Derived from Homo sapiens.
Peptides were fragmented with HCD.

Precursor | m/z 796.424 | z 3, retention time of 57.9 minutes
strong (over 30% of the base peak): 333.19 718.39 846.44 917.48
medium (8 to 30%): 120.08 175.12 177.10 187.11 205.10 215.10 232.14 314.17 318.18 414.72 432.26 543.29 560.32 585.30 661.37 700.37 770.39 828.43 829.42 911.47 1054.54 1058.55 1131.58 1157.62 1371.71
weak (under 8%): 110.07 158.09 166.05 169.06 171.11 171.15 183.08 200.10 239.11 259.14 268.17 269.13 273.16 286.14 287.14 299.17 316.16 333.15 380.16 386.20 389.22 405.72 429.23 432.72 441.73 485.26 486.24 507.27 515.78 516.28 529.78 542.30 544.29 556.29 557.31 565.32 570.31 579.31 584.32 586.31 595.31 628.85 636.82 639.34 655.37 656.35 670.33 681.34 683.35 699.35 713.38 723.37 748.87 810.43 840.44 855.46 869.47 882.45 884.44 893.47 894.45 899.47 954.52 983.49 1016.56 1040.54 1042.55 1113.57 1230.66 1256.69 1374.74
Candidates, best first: {"GFIANVAHTFVVDVAQGTQVTGR": "very high, 99%"}
Elemental formula: C106H167N31O32
Measured neutral mass: 2386.250 Da
Stretches of unproven order: G1-F2, N5-V6, A7-H8
Fragment matches:
| m/z | ion |
|---|---|
| 110.07 | immonium H |
| 120.08 | immonium F |
| 158.09 | y1-NH3+ |
| 171.11 | int VA |
| 175.12 | y1+ |
| 177.10 | a2+ |
| 200.10 | int AQ |
| 205.10 | b2+ |
| 232.14 | y2+ |
| 239.11 | int HT |
| 269.13 | int QGT-H2O |
| 286.14 | int DVA |
| 287.14 | int QGT |
| 299.17 | int IAN |
| 314.17 | int VVD |
| 316.16 | y3-NH3+ |
| 318.18 | b3+ |
| 333.19 | y3+ |
| 386.20 | int GTQV |
| 389.22 | b4+ |
| 405.72 | b8++ |
| 414.72 | y8-H2O++ |
| 432.26 | y4+ |
| 485.26 | b5-H2O+ |
| 486.24 | b5-NH3+ |
| 529.78 | b10++ |
| 542.30 | y5-H2O+ |
| 543.29 | y5-NH3+ |
| 560.32 | y5+ |
| 570.31 | b11-H2O++ |
| 579.31 | b11++ |
| 584.32 | b6-H2O+ |
| 585.30 | b6-NH3+ |
| 628.85 | b12++ |
| 656.35 | b7-NH3+ |
| 661.37 | y6+ |
| 700.37 | y7-H2O+ |
| 718.39 | y7+ |
| 810.43 | b8+ |
| 828.43 | y8-H2O+ |
| 829.42 | y8-NH3+ |
| 846.44 | y8+ |
| 893.47 | y17++ |
| 894.45 | b9-NH3+ |
| 899.47 | y9-H2O+ |
| 911.47 | b9+ |
| 917.48 | y9+ |
| 1016.56 | y10+ |
| 1040.54 | b10-H2O+ |
| 1058.55 | b10+ |
| 1113.57 | y11-H2O+ |
| 1131.58 | y11+ |
| 1157.62 | b11+ |
| 1230.66 | y12+ |
| 1256.69 | b12+ |
| 1371.71 | b13+ |